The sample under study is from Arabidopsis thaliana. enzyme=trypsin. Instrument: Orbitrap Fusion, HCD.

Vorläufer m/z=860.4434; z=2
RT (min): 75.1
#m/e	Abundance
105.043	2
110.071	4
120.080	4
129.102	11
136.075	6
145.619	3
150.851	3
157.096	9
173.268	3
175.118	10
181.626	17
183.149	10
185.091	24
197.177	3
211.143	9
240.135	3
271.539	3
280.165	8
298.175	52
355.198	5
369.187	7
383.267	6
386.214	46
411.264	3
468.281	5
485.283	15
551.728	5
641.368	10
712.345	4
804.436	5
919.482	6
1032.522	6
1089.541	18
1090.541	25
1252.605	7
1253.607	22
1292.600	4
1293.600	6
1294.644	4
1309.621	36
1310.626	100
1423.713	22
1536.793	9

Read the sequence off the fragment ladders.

At charge 2+, a precursor m/z of 860.4434 gives a neutral mass of 1718.872 Da.

y series, reading in from the C-terminus, initial value water plus a proton (19.018):
y1 175.118: +156.100 = R
y3 386.214: +211.096 = a gap (could be N + P, in either order)
y4 485.283: +99.069 = V
y 641.368: +156.085 = a gap (could be R, or G + V, in either order)
y 804.436: +163.068 = Y
y 1032.522: +228.086 = a gap (could be M + P, or N + N, in either order)
y 1089.541: +57.019 = G
y 1252.605: +163.064 = Y
y 1309.621: +57.016 = G
What remains between the final y ion and the whole peptide (MH+)? 410.26 = a gap of unknown composition

Beginning at a proton (1.007), read the b ions from the N-terminus:
b2 185.091: +184.084 = a gap (could be P + S, in either order)
b3 298.175: +113.084 = L/I
b4 411.264: +113.089 = L/I
b5 468.281: +57.017 = G

Result: [gap 184.084]LLGYG[gap 228.086]Y[gap 156.085]V[gap 211.096]R, incomplete where a mass is shown. Mass does not tell L from I, so L stands for either.

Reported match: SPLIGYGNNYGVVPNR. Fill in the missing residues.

184.084 Da is SP, whose residues add up to 184.085.
228.086 Da is NN, whose residues add up to 228.086.
156.085 Da is GV, whose residues add up to 156.090.
211.096 Da is PN, whose residues add up to 211.096.
Peptide mass: 1718.874 Da (calculated).

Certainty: 99%
Fragment annotation:
136.075: immonium Y
157.096: a2+
175.118: y1+
183.149: PL-CO internal
185.091: b2+
211.143: PL internal
280.165: b3-H2O+
298.175: b3+
369.187: y3-NH3+
383.267: a4+
386.214: y3+
411.264: b4+
468.281: b5+
485.283: y4+
641.368: y6+
804.436: y7+
1032.522: y9+
1089.541: y10+
1090.541: y10+ iso1
1252.605: y11+
1292.600: y12-NH3+
1309.621: y12+